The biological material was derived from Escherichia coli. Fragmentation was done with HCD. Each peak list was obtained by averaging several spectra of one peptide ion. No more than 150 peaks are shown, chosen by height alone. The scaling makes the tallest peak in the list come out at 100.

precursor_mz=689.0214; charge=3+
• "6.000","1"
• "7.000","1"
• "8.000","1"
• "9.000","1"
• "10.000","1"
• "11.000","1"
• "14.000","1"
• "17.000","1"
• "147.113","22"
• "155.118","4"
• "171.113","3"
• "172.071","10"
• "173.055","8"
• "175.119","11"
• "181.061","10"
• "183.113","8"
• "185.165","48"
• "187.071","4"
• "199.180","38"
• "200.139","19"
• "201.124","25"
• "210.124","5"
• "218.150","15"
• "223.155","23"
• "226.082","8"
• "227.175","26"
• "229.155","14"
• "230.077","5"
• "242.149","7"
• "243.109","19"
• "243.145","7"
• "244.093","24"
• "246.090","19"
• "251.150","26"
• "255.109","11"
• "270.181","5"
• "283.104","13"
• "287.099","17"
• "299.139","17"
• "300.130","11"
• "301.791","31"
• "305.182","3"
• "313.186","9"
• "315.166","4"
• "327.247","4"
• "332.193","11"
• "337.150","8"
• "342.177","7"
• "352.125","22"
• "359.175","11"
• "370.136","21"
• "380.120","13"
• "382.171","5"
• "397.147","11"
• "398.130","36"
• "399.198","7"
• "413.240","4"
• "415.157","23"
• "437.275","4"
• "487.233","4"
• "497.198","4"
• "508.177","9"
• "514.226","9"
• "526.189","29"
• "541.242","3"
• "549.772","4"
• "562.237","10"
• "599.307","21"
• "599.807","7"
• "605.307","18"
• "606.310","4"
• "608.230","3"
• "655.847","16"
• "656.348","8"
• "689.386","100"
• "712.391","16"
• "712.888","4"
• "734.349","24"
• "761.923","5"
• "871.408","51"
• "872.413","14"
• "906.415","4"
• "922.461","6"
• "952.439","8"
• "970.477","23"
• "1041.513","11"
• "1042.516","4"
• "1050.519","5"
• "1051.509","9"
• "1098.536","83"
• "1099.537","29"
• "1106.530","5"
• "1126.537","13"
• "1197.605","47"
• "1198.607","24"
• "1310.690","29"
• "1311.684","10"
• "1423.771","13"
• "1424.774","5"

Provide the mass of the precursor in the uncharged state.
Neutral mass = 3 × (m/z − 1.00728) = 2064.042 Da.

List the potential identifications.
{"GADGNQVIIVGAVHEC(cam)LNAK": "99%"}

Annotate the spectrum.
147.113 = y1; 171.113 = AV internal; 172.071 = GN internal; 173.055 = DG internal; 187.071 = AD internal; 199.180 = II-CO internal; 200.139 = y2-H2O; 201.124 = y2-NH3; 218.150 = y2; 226.082 = b3-H2O; 227.175 = II internal; 243.109 = NQ internal; 244.093 = b3; 270.181 = IVG internal; 283.104 = b4-H2O; 287.099 = DGN internal; 300.130 = GNQ internal; 315.166 = y3-NH3; 332.193 = y3; 342.177 = NQV internal; 397.147 = b5-H2O; 398.130 = b5-NH3; 399.198 = GNQV internal; 415.157 = b5; 526.189 = b6-NH3; 549.772 = y10^2; 599.307 = y11^2; 599.807 = y11^2 isotope; 605.307 = y5; 606.310 = y5 isotope; 655.847 = y12^2; 656.348 = y12^2 isotope; 712.391 = y13^2; 712.888 = y13^2 isotope; 734.349 = y6; 761.923 = y14^2; 871.408 = y7; 872.413 = y7 isotope; 970.477 = y8; 1041.513 = y9; 1042.516 = y9 isotope; 1098.536 = y10; 1099.537 = y10 isotope; 1197.605 = y11; 1198.607 = y11 isotope; 1310.690 = y12; 1311.684 = y12 isotope; 1423.771 = y13; 1424.774 = y13 isotope

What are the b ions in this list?
b3 and b5.